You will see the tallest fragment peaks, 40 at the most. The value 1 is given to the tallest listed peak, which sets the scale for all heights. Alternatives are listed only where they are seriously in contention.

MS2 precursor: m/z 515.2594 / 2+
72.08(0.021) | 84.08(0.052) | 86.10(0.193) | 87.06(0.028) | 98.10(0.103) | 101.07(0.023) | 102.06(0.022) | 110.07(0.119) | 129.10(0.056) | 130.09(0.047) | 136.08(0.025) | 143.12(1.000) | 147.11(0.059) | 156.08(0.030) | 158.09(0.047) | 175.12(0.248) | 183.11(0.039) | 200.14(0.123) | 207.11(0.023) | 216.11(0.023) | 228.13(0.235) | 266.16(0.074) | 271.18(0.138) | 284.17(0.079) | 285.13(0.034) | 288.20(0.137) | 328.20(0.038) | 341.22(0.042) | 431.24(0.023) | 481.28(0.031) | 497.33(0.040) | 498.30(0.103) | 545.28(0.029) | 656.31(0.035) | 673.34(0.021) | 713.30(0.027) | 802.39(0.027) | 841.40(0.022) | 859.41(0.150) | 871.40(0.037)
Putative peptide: (cam)-LGEQNFHK (probable, 85%)
Calculated mass: 1028.5039 Da; Intensity explained: 68%; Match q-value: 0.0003; Source protein: Collagen alpha-2(VI) chain (Col6a2, Q02788); Species: Mus musculus; Precursor neutral mass: 1028.504 Da; Stretches of unproven order: none
Matched peaks:
  84.08 imm(K-NH3)
  86.10 imm(L/I)
  87.06 imm(N)
  101.07 imm(Q)
  102.06 imm(E)
  110.07 imm(H)
  129.10 y1-H2O
  130.09 y1-NH3
  143.12 a1
  147.11 y1
  200.14 a2
  228.13 b2
  266.16 y2-H2O
  284.17 y2
  285.13 internal FH
  431.24 y3
  545.28 y4
  656.31 y5-NH3
  673.34 y5
  802.39 y6
  841.40 y7-H2O
  859.41 y7

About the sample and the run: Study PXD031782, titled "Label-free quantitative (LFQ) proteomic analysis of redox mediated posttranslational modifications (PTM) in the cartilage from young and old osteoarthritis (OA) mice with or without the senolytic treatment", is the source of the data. The analysed material came from Mus musculus. Sample details: strain: C57BL/6; material: knee joint cartilage; health: osteoarthritis (anterior cruciate ligament transection). The peptides result from digestion with trypsin. The measurements were made on Q Exactive HF.